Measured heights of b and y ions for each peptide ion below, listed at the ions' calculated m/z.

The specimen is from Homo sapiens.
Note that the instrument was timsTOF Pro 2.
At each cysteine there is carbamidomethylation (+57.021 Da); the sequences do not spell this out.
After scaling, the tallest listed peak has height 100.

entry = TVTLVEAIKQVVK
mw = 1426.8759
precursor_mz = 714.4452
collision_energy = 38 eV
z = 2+
peak_mz|RelativeIntensity|label
246.181|29|y2
302.171|36|b3
345.250|37|y3
415.255|62|b4
473.308|62|y4
514.324|31|b5
601.403|58|y5
643.366|17|b6
714.403|27|b7
714.487|23|y6
785.524|47|y7
827.487|20|b8
914.567|100|y8
1013.635|48|y9
1083.641|19|b10
1126.719|16|y10
1182.709|21|b11
1227.767|24|y11
1281.778|31|b12
//

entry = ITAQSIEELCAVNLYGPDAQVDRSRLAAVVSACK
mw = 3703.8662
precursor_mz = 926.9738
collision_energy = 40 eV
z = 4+
peak_mz|RelativeIntensity|label
414.235|77|b4
501.267|22|b5
614.351|65|b6
659.375|68|y12++
743.393|75|b7
830.452|73|y15++
872.436|28|b8
923.484|18|y17++
1000.521|55|y19++
1082.052|100|y20++
1195.616|80|y22++
1216.588|47|b11
1360.684|66|y25++
//

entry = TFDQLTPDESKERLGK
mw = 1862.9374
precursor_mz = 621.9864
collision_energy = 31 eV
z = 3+
peak_mz|RelativeIntensity|label
249.123|18|b2
364.150|42|b3
473.319|20|y4
473.769|54|y8++
492.209|37|b4
579.809|78|y10++
602.362|14|y5
630.333|100|y11++
686.875|73|y12++
706.341|12|b6
730.457|24|y6
750.904|73|y13++
808.418|69|y14++
817.489|29|y7
881.952|38|y15++
946.532|15|y8
1061.559|14|y9
1158.611|32|y10
1259.659|13|y11
1372.743|30|y12
//

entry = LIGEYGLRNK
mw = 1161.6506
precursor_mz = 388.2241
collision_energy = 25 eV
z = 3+
peak_mz|RelativeIntensity|label
284.197|50|b3
294.185|56|y5++
375.716|52|y6++
417.257|36|y3
440.238|31|y7++
468.749|100|y8++
525.291|77|y9++
530.341|64|y4
587.362|69|y5
750.426|95|y6
879.468|33|y7
936.490|26|y8
//

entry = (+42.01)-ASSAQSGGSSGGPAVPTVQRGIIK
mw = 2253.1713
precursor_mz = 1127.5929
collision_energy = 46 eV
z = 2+
peak_mz|RelativeIntensity|label
359.156|95|b4
688.290|88|b8
714.462|100|y6
1011.631|69|y9
1243.555|84|b15
//

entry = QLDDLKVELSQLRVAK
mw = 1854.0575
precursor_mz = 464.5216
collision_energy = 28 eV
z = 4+
peak_mz|RelativeIntensity|label
357.735|68|y6++
401.251|48|y7++
457.793|66|y8++
472.204|59|b4
473.319|52|y4
522.314|6|y9++
571.848|65|y10++
586.404|100|y5
635.896|72|y11++
692.438|57|y12++
714.462|29|y6
801.494|50|y7
807.465|82|y14++
914.578|22|y8
1043.621|49|y9
1142.689|33|y10
//

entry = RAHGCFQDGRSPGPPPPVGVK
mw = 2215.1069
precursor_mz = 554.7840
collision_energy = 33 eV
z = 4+
peak_mz|RelativeIntensity|label
291.632|64|b5++
365.204|34|b3
395.745|41|y8++
422.226|17|b4
499.324|95|y5
582.257|27|b5
593.270|54|b10++
596.377|72|y6
622.859|37|y13++
636.786|43|b11++
680.373|36|y14++
685.313|33|b12++
693.429|62|y7
713.823|100|b13++
729.325|31|b6
744.402|52|y15++
790.482|31|y8
810.876|33|b15++
817.936|36|y16++
847.504|29|y9
859.402|25|b16++
926.462|41|y18++
944.556|19|y10
972.410|20|b8
985.974|35|b19++
1031.588|23|y11
//

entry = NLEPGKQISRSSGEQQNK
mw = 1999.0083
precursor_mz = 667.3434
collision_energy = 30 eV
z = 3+
peak_mz|RelativeIntensity|label
261.156|96|y2
357.177|82|b3
389.214|83|y3
742.379|97|b14++
822.427|65|y15++
870.437|100|b16++
886.948|87|y16++
//

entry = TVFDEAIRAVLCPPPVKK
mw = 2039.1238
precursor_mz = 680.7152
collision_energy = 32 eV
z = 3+
peak_mz|RelativeIntensity|label
275.208|14|y2
333.221|24|y6++
348.192|16|b3
413.236|25|y7++
463.219|19|b4
466.745|12|b8++
469.778|20|y8++
471.329|14|y4
502.264|12|b9++
519.312|14|y9++
551.798|12|b10++
568.382|17|y5
608.340|24|b11++
632.882|15|y11++
663.298|12|b6
665.434|25|y6
688.356|19|b12++
689.424|21|y12++
724.942|26|y13++
785.408|24|b14++
789.463|14|y14++
825.465|8|y7
846.977|20|y15++
920.511|100|y16++
932.484|12|b8
938.549|12|y8
970.045|14|y17++
1003.521|7|b9
1037.618|14|y9
1102.589|7|b10
1108.655|16|y10
1215.673|7|b11
1375.704|6|b12
//

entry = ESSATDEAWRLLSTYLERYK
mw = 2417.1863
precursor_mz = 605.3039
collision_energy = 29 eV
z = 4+
peak_mz|RelativeIntensity|label
708.404|78|y5
814.451|75|y12++
871.467|67|y6
972.005|100|y15++
972.515|83|y7
//

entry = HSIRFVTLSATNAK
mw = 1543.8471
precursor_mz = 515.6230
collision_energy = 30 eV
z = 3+
peak_mz|RelativeIntensity|label
332.193|42|y3
370.714|51|b6++
421.238|73|b7++
477.780|100|b8++
504.278|64|y5
521.296|47|b9++
556.814|71|b10++
591.310|40|y6
607.338|81|b11++
641.352|69|b5
660.885|75|y12++
699.878|65|b13++
704.394|77|y7
704.401|57|y13++
740.420|14|b6
805.441|28|y8
841.468|41|b7
954.552|36|b8
1041.584|42|b9
1112.621|31|b10
//

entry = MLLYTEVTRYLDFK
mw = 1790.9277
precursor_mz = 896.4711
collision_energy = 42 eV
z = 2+
peak_mz|RelativeIntensity|label
245.132|17|b2
294.181|100|y2
358.216|47|b3
409.208|85|y3
521.279|10|b4
522.292|18|y4
622.327|18|b5
685.356|9|y5
751.370|6|b6
841.457|24|y6
850.438|5|b7
942.504|21|y7
951.486|11|b8
1041.573|27|y8
1107.587|8|b9
1170.615|15|y9
1270.650|10|b10
1271.663|15|y10
1383.734|13|b11
1434.726|28|y11
1498.761|39|b12
1547.810|6|y12
1645.829|24|b13
1660.895|9|y13
//

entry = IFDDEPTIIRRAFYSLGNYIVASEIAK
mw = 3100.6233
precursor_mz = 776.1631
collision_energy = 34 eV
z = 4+
peak_mz|RelativeIntensity|label
261.160|28|b2
415.753|95|y8++
547.309|49|y5
618.346|87|y6
717.414|87|y7
830.498|100|y8
969.510|77|b16++
1055.042|59|b18++
1193.115|90|b20++
//

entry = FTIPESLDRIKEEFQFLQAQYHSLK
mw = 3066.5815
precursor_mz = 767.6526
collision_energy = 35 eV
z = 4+
peak_mz|RelativeIntensity|label
249.123|69|b2
260.197|47|y2
347.229|37|y3
362.207|24|b3
423.727|100|y7++
459.260|55|b4
484.288|50|y4
487.756|56|y8++
647.351|45|y5
650.867|84|b11++
681.862|44|y11++
755.396|66|y12++
775.410|51|y6
846.447|89|y7
853.443|63|b14++
884.439|44|y14++
903.446|89|b8
917.473|38|b15++
948.486|41|y15++
974.505|90|y8
991.007|76|b16++
1083.079|37|y17++
1087.589|15|y9
1147.097|59|b19++
1234.658|36|y10
1240.650|33|y20++
1362.716|28|y11
//